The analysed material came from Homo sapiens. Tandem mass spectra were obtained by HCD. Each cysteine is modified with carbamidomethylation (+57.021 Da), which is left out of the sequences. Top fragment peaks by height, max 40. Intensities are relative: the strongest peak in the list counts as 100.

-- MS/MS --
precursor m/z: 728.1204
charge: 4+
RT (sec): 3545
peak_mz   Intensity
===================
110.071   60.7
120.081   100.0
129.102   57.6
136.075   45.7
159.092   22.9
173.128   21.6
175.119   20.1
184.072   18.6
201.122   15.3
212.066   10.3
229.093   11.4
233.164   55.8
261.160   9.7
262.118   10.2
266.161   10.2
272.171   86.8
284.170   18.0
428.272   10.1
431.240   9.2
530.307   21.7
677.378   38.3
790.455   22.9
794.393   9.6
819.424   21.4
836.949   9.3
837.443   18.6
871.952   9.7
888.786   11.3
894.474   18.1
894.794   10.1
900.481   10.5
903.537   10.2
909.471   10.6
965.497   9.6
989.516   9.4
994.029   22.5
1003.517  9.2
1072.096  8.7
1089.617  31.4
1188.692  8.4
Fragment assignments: 284.170 (y2+) | 431.240 (y3+) | 530.307 (y4+) | 677.378 (y5+) | 790.455 (y6+) | 903.537 (y7+) | 1089.617 (y8+) | 1188.692 (y9+) | 994.029 (y16++) | 894.474 (y22+++) | 229.093 (b2+) | 129.102 (y1-H2O+) | 266.161 (y2-H2O+) | 900.481 (y14-NH3++) | 212.066 (b2-NH3+) | 173.128 (SL-CO internal) | 201.122 (SL internal) | 233.164 (LF-CO internal) | 261.160 (LF internal) | 110.071 (immonium H) | 120.081 (immonium F) | 159.092 (immonium W)
Assignment: NNPEHSLMGLEQFSHVWILFVFHK (confidence 90%)
Formula: C137H197N35O34S | Monoisotopic mass: 2908.4483 Da | From protein: tRNA (adenine(37)-N6)-methyltransferase (TRMO, Q9BU70) | Organism: Homo sapiens | Residues the ladder does not order: P3-M8, G9-H15, H23-K24